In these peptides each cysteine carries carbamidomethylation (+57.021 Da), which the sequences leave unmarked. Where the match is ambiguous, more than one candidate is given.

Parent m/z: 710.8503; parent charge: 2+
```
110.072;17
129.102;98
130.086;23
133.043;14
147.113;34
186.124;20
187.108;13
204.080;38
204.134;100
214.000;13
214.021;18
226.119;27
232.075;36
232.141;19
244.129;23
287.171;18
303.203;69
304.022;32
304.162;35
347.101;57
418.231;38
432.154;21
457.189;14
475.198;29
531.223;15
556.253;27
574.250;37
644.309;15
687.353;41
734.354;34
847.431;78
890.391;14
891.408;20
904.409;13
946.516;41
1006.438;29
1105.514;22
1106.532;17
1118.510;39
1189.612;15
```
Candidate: CADKVICGVDVGK
Probability: 0.99
Modifications: only the fixed ones
Theoretical neutral mass: 1419.6850 Da
Precursor mass error: +0.7 ppm
Explained intensity: 72%
Backbone bonds with an ion: 10 of 12
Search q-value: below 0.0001
Protein's organism: Helicobacter cinaedi
Fragment assignments: 129.102 [y1-H2O], 130.086 [y1-NH3], 133.043 [a1], 147.113 [y1], 186.124 [y2-H2O], 187.108 [y2-NH3], 204.080 [a2], 204.134 [y2], 232.075 [b2], 244.129 [int DK], 303.203 [y3], 347.101 [b3], 418.231 [y4], 432.154 [int CGVD], 457.189 [b4-H2O], 475.198 [b4], 556.253 [b5-H2O], 687.353 [b6], 734.354 [y7], 847.431 [y8], 904.409 [b8], 946.516 [y9], 1118.510 [b10], 1189.612 [y11]

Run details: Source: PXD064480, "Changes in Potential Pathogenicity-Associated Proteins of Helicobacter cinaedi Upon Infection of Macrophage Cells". The biological material was derived from Helicobacter cinaedi CCUG 18818 = ATCC BAA-847. The protease here was trypsin. MS instrument: Q Exactive HF.